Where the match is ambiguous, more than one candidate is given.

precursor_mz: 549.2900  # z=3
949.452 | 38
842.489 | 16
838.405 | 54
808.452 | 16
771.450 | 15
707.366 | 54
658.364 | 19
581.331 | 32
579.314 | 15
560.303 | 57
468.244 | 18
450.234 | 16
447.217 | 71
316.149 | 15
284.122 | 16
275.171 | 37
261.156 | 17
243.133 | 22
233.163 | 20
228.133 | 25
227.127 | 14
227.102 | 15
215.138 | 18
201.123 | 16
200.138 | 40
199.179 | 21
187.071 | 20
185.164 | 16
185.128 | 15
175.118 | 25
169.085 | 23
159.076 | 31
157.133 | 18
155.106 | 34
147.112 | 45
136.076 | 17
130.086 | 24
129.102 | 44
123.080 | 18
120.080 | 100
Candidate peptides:
1) LAGPQ(+0.98)LVQMFIGDGAK, 0.99
Chemical formula: C74H120N18O22S
Error: -3.9 ppm
Matched intensity: 67%
Bond coverage: 9 of 15
From protein: 26S proteasome regulatory subunit 6A (PSMC3, P17980)
Protein positions: 251-266
Species: Homo sapiens
Order taken from the database: L1-A2, G3-Q5, V7-Q8, G12-D13, G14-A15
Fragment ions:
y1: 147.112
y3: 275.171
y5: 447.217
y6: 560.303
y7: 707.366
y8: 838.405
b2: 185.128
b5: 468.244
b6: 581.331
b8: 808.452
y1-H2O: 129.102
y1-NH3: 130.086
y2-H2O: 200.138
y2-NH3: 201.123
b5-H2O: 450.234
a2: 157.133
internal-Q(+0.98)L-CO: 215.138
internal-PQ(+0.98): 227.102
internal-VQ: 228.133
internal-Q(+0.98)L: 243.133
internal-GPQ(+0.98): 284.122
immonium F: 120.080

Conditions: Sample origin: Homo sapiens. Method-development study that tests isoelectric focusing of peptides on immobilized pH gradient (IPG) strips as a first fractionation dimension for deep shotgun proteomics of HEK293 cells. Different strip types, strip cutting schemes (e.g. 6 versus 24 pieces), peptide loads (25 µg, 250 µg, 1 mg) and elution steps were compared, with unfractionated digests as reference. The sample: run type: fraction series; strain: HEK293; material: cells; dose: 1 mg peptide; fraction: 03. The protease used was trypsin. Fragmentation method: HCD.